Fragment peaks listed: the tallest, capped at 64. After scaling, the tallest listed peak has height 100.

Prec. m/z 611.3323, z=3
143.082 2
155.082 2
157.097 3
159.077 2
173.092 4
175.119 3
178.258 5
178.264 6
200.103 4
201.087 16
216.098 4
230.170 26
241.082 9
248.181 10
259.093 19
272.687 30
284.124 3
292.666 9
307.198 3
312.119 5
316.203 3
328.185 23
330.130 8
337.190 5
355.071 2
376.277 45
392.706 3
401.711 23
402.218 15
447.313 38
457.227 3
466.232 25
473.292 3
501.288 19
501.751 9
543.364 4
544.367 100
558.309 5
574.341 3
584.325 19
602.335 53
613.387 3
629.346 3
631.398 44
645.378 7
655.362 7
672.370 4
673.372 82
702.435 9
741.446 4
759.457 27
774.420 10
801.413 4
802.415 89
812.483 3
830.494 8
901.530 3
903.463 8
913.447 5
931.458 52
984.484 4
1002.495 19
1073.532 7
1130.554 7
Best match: [TMT6plex]-GDVTAEEAAGASPAK[TMT6plex] (firm)
Mods: a TMT 6/10/11-plex tag on the N-terminus and a TMT 6/10/11-plex tag on K15 | Monoisotopic mass: 1830.9729 Da | Error: +1.2 ppm | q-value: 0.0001 | From protein: MARCKS-related protein (A0A3L7I865) | Neutral mass: 1830.975 Da | Order not fixed by the main ion series: G1-D2
Peak identities:
mz,ion
143.08,internal-AA
155.08,internal-TA-18
159.08,internal-AS
173.09,internal-TA
200.10,internal-AAG
201.09,internal-AE
216.10,internal-GAS
230.17,cleaved tag
241.08,internal-EE-18
259.09,internal-EE
272.69,y3(2+)
307.20,y4-18(2+)
312.12,internal-AEE-18
316.20,y4(2+)
330.13,internal-AEE
376.28,y1
402.22,b2
447.31,y2
473.29,a3
501.29,b3
544.37,y3
574.34,a4
584.33,b4-18
602.34,b4
613.39,y4-18
631.40,y4
645.38,a5
655.36,b5-18
673.37,b5
702.44,y5
741.45,y6-18
759.46,y6
774.42,a6
802.42,b6
812.48,y7-18
830.49,y7
901.53,y8
903.46,a7
913.45,b7-18
931.46,b7
984.48,b8-18
1002.50,b8
1073.53,b9
1130.55,b10

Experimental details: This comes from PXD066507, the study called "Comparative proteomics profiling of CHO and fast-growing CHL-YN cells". The sample analysed here came from Cricetulus griseus. The sample: tmt channels: CHO-K1-IgG cells, CHL-YN-IgG cells, lung tissue (triplicates); fraction: 24. For digestion, trypsin was used. Spectra were acquired by HCD fragmentation; the instrument was Orbitrap Fusion Lumos.